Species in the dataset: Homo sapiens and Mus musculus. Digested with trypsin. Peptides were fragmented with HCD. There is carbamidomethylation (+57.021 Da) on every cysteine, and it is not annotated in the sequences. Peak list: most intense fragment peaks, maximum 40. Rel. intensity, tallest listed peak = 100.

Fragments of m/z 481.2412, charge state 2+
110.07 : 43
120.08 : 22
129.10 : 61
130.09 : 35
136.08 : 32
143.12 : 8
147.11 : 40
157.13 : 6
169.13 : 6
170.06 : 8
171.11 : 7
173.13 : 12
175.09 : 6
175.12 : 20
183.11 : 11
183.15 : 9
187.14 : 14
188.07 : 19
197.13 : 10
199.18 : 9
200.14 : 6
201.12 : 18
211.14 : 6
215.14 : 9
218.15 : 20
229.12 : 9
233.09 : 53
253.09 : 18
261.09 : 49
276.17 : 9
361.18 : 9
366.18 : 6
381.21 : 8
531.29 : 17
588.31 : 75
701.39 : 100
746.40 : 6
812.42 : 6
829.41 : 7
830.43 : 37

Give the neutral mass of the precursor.
960.468 Da, the result of (m/z minus 1.00728) times 2.

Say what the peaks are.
{"y_1": 175.12, "y_3": 361.18, "y_5": 531.29, "y_6": 588.31, "y_7": 701.39, "y_8": 830.43, "b_2": 261.09, "y_8-H2O": 812.42, "a_2": 233.09, "internal-LG-CO": 143.12, "internal-LG": 171.11}

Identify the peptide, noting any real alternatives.
MELGGLGER
ID confidence: 0.99

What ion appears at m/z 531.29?
What appears at m/z 531.29 is y_5, namely the last 5 residues (GLGER), charge 1+.

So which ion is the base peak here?
m/z 701.39, ion y_7, the last 7 residues (LGGLGER), charge 1+.

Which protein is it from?
Sodium/potassium-transporting ATPase subunit alpha-2 (ATP1A2, P50993, Homo sapiens), residues 540 to 548 (not unique: other genes encoding it, 3).